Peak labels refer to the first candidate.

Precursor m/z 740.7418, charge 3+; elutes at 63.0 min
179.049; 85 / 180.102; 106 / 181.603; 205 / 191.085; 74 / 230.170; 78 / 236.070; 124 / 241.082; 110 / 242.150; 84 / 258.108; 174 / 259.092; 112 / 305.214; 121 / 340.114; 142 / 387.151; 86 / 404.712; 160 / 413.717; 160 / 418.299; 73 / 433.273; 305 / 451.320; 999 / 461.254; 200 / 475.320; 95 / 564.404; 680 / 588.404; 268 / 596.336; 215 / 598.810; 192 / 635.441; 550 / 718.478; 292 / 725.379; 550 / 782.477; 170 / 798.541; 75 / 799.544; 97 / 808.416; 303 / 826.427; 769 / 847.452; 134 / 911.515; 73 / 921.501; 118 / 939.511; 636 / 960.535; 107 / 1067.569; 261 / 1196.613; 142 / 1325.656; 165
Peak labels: 451.32 y1 | 564.40 y2 | 635.44 y3 | 782.48 y4 | 433.27 b1 | 596.34 b2 | 725.38 b3 | 826.43 b4 | 939.51 b5 | 1067.57 b6 | 1196.61 b7 | 1325.66 b8 | 718.48 y4-CH4SO | 808.42 b4-H2O | 921.50 b5-H2O | 911.52 a5 | 241.08 internal-EE-H2O | 242.15 internal-LQ | 258.11 internal-QE | 259.09 internal-EE | 387.15 internal-QEE | 305.21 tag ion
ID: [TMTpro]-QYETLQEELM[Oxidation]ALK[TMTpro]
Confidence: near certain
Also possible: none
Modified residues: a TMTpro tag on the N-terminus, oxidation on M10 and a TMTpro tag on K13
Precursor mass error: +1.4 ppm
Cleavages seen: 12 of 12
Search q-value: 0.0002
From protein: Keratin, type I cytoskeletal 9 (KRT9, P35527)
Position in protein: 277-289
Observed mass: 2219.204 Da
Order not fixed by the main ion series: none

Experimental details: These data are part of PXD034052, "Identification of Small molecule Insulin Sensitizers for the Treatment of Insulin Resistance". organism=Mus musculus. Sample details: multiplex: pooled TMTpro-16plex channels of mixed experimental conditions. Enzymatic digestion was performed using trypsin. The mass spectrometer used was Orbitrap Eclipse, with HCD as the fragmentation method.